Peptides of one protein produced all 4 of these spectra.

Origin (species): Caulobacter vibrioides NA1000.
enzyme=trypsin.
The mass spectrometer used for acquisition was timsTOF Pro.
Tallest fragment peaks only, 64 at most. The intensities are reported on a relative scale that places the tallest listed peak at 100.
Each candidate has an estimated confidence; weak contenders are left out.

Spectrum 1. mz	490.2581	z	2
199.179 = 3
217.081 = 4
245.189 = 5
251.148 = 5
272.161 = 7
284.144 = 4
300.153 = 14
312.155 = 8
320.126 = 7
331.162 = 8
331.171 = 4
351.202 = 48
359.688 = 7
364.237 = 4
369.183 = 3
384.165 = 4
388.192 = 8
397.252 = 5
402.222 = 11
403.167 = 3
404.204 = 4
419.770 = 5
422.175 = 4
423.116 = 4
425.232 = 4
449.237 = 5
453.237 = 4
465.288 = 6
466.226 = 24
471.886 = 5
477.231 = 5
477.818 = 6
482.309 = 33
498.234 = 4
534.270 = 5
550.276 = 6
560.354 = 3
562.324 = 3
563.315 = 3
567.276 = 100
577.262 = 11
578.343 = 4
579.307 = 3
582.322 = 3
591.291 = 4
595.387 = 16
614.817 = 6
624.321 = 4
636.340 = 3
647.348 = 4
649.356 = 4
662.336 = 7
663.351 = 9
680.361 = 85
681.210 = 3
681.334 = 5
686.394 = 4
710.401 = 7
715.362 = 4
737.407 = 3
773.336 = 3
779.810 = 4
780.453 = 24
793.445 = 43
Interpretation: DALLTDFGK, probability 99%
Peak annotations: 217.081 int(TD) | 272.161 a3 | 284.144 y5^2 | 300.153 b3 | 351.202 y3 | 466.226 y4 | 477.231 int(LTDF) | 567.276 y5 | 680.361 y6 | 793.445 y7

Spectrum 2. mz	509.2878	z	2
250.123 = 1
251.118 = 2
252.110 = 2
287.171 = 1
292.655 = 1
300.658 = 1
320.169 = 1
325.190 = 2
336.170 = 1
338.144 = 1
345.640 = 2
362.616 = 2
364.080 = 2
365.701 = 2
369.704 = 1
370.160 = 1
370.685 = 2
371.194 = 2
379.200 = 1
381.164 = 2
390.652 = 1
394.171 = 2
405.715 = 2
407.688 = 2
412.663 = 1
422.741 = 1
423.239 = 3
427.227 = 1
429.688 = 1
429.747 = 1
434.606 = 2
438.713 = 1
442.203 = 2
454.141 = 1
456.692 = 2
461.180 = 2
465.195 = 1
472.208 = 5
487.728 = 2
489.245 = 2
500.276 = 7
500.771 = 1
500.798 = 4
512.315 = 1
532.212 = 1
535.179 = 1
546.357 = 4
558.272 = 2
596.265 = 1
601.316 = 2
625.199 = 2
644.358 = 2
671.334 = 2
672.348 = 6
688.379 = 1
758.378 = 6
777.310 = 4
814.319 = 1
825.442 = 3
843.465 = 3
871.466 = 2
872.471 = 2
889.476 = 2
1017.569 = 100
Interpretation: READKASIK, probability 98%
Peak annotations: 300.658 b5^2 | 336.170 b6^2 | 370.685 b7-18^2 | 427.227 b8-18^2 | 472.208 b4 | 500.276 parent-18^2 | 500.771 parent-17^2 | 546.357 y5 | 644.358 y6-17 | 671.334 b6 | 758.378 b7 | 843.465 y8-18 | 871.466 b8 | 1017.569 parent

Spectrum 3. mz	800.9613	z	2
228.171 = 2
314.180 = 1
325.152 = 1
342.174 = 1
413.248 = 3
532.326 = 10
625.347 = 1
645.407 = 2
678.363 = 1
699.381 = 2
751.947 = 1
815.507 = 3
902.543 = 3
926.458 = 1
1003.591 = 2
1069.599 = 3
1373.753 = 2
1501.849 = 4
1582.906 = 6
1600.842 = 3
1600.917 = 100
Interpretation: VKGQGQTSGIIPFIR, probability 99%
Peak annotations: 228.171 b2 | 314.180 int(KGQ) | 413.248 b4 | 532.326 y4 | 645.407 y5 | 699.381 b7 | 815.507 y7 | 902.543 y8 | 1003.591 y9 | 1069.599 b11 | 1373.753 y13 | 1501.849 y14 | 1600.917 parent

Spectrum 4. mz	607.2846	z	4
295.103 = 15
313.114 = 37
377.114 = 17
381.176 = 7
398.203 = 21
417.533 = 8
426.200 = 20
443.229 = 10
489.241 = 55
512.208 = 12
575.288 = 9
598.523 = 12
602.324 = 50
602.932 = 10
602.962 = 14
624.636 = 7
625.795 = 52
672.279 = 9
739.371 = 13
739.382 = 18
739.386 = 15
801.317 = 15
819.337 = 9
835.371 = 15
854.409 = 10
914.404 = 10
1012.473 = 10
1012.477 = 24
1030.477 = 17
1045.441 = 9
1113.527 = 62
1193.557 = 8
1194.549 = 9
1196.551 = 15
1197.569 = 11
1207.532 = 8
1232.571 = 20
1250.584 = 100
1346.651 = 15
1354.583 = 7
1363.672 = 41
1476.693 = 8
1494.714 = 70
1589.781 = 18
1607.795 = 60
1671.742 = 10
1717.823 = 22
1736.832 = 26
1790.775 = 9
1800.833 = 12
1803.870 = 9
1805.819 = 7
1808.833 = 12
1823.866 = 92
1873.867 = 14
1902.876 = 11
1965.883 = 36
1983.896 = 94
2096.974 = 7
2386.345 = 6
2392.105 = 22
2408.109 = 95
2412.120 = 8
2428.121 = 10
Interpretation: QSNLC[+57.0215]SEIMLHTGTDHLGQER, probability 99%
Peak annotations: 313.114 b3-17 | 377.114 int(C[+57.0215]SE) | 417.533 y11^3 | 426.200 b4-17 | 489.241 y4 | 602.324 y5 | 625.795 y11^2 | 672.279 b6-18 | 739.386 y6 | 801.317 b7-18 | 835.371 b15-18^2 | 854.409 y7 | 914.404 b8-18 | 1012.477 y9 | 1045.441 b9-18 | 1113.527 y10 | 1232.571 y11-18 | 1250.584 y11 | 1346.651 y12-17 | 1363.672 y12 | 1476.693 y13-18 | 1494.714 y13 | 1589.781 y14-18 | 1607.795 y14 | 1736.832 y15 | 1823.866 y16 | 1965.883 y17-18 | 1983.896 y17 | 2096.974 y18

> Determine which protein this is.
Ribonucleoside-diphosphate reductase (CCNA_03607, A0A0H3CC10).

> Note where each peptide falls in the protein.
DALLTDFGK (43-51), VKGQGQTSGIIPFIR (158-172), QSNLCSEIMLHTGTDHLGQER (300-320), READKASIK (415-423).

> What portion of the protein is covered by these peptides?
The peptides include 54 of the 627 residues of the protein (9%).